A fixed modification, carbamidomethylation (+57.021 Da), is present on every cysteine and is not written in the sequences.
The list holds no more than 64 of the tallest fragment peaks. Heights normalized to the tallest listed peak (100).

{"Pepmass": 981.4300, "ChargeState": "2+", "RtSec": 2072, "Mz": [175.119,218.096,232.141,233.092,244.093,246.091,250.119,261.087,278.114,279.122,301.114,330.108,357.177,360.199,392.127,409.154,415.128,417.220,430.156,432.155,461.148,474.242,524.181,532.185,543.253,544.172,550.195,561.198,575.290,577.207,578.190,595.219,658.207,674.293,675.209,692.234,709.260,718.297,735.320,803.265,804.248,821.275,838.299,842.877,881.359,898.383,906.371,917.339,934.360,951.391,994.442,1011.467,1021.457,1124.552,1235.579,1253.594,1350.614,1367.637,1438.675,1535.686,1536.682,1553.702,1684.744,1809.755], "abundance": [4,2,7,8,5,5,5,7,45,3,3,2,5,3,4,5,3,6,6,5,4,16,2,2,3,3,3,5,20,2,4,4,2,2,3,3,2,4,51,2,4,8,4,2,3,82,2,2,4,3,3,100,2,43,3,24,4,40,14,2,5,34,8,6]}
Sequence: YNMN(deam)ANEILYCTGGQGR
Confidence in the match: 99%
Matched intensity: 91%; Bonds covered: 15 of 16; Measured neutral mass: 1960.845 Da; Order not fixed by the main ion series: Y1-N2
Annotation: 175.119 y1+, 218.096 NM-CO internal, 232.141 y2+, 244.093 NE internal, 246.091 NM internal, 250.119 a2+, 261.087 b2-NH3+, 278.114 b2+, 301.114 N(deam)AN internal, 357.177 NEI internal, 360.199 y3+, 392.127 b3-NH3+, 409.154 b3+, 417.220 y4+, 430.156 N(deam)ANE internal, 432.155 NMN(deam)A internal, 474.242 y5+, 524.181 b4+, 575.290 y6+, 577.207 b5-H2O+, 578.190 b5-NH3+, 595.219 b5+, 692.234 b6-NH3+, 709.260 b6+, 718.297 y7-NH3+, 735.320 y7+, 821.275 b7-NH3+, 838.299 b7+, 842.877 y15++, 881.359 y8-NH3+, 898.383 y8+, 934.360 b8-NH3+, 951.391 b8+, 994.442 y9-NH3+, 1011.467 y9+, 1124.552 y10+, 1235.579 y11-H2O+, 1253.594 y11+, 1350.614 y12-NH3+, 1367.637 y12+, 1438.675 y13+, 1535.686 y14-H2O+, 1536.682 y14-NH3+, 1553.702 y14+, 1684.744 y15+

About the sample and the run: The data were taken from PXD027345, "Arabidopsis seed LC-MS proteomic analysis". The sample was obtained from Arabidopsis thaliana. The study follows total protein levels in Arabidopsis seeds at five physiological stages of germination: dry seed and 6, 26, 48 and 72 hours after imbibition, each in three biological replicates. The proteome was compared with total and polysome-associated mRNA from the same extracts to test whether changes in polysome association precede changes in protein abundance. Experimental condition: strain: Columbia-0; material: germinating seeds; genotype: wild type; extract: total protein, chloroform/methanol precipitation, tryptic digest. The proteins were cleaved with trypsin. The instrument was Q Exactive HF, and the fragmentation method was HCD.